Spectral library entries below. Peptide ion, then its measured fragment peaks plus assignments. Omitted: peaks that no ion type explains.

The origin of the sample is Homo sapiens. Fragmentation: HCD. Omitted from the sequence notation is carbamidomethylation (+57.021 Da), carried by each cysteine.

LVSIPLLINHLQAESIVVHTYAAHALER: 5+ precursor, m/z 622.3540
110.072	60	imm H
173.128	61	internal SI-CO
175.119	10	y1+
183.149	53	internal IP-CO
185.165	100	a2+
201.123	11	internal SI
211.144	38	internal IP
213.160	50	b2+
282.181	47	b3-H2O+
300.192	26	b3+
324.228	14	internal IPL
575.790	11	y10-H2O++
584.796	15	y10++
585.300	15	y10++ M+1
625.336	14	y5+
683.862	10	y12++
688.417	12	internal PLLINH
696.379	14	y6+
767.416	20	y7+
829.115	29	y22+++
866.808	10	y23+++
867.143	19	y23+++ M+1
883.964	12	y16++
899.160	19	y24+++
930.477	22	y8+
939.478	11	y17-NH3++
947.992	15	y17++
1004.528	10	y18++
1031.525	38	y9+
1168.582	25	y10+
Probability correct: 99%

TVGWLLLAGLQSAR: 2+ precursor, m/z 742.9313
159.091	28	imm W
173.128	43	a2+
175.119	12	y1+
201.123	18	b2+
216.113	17	internal GW-CO
240.134	5	b3-H2O+
244.108	34	internal GW
246.156	6	y2+
258.145	11	b3+
333.187	11	y3+
343.176	8	internal VGW
357.191	22	internal GWL
416.229	15	a4+
426.212	13	b4-H2O+
444.223	10	b4+
461.246	13	y4+
470.276	7	internal GWLL
539.296	21	b5-H2O+
557.307	6	b5+
574.331	13	y5+
614.325	4	y6-NH3+
631.351	100	y6+
652.381	15	b6-H2O+
702.388	96	y7+
815.472	83	y8+
928.556	81	y9+
1041.640	55	y10+
1284.742	21	y12+
Probability correct: 99%

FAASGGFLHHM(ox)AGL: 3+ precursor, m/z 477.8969
110.071	3	imm H
120.080	100	imm F
131.081	3	internal AS-CO
132.101	4	y1+
159.075	2	internal AS
189.122	4	y2+
191.117	38	a2+
202.080	2	internal SGG
219.081	2	internal M(ox)A
219.112	20	b2+
275.123	4	internal HH
349.147	2	internal SGGF
480.254	4	y5-CH4SO+
496.259	4	y10-CH4SO++
499.740	2	y9++
528.255	3	y10++
539.773	8	y11-CH4SO++
544.252	5	y5+
571.771	5	y11++
575.289	5	y12-CH4SO++
607.289	4	y12++
617.309	4	y6-CH4SO+
642.801	2	y13++
681.310	5	y6+
Probability correct: 99%

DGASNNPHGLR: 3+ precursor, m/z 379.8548
145.062	30	a2+
173.057	58	b2+
175.120	12	y1+
184.073	6	internal SN-H2O
202.084	26	internal SN
229.095	5	internal NN
241.647	23	y4++
244.095	8	b3+
290.174	31	y5++
308.174	14	internal HGL
316.127	6	internal SNN
338.683	6	y6-NH3++
345.227	52	y3+
347.196	12	y6++
395.704	11	y7-NH3++
404.218	13	y7++
439.221	20	y8-NH3++
447.734	43	y8++
474.740	7	y9-NH3++
482.287	23	y4+
483.254	7	y9++
579.341	100	y5+
693.385	19	y6+
807.426	6	y7+
Probability correct: 99%

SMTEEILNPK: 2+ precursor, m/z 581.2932
129.102	39	y1-H2O+
147.112	20	y1+
191.085	100	a2+
203.102	37	internal TE-CO
213.086	12	internal TE-H2O
219.079	51	b2+
226.154	17	y2-H2O+
231.097	40	internal TE
244.165	74	y2+
302.117	10	b3-H2O+
320.127	15	b3+
341.181	19	y3-NH3+
358.208	52	y3+
360.139	23	internal TEE
471.292	40	y4+
473.224	13	internal TEEI
572.290	14	prec-H2O++
584.376	41	y5+
713.418	75	y6+
842.460	47	y7+
943.508	93	y8+
Probability correct: 99%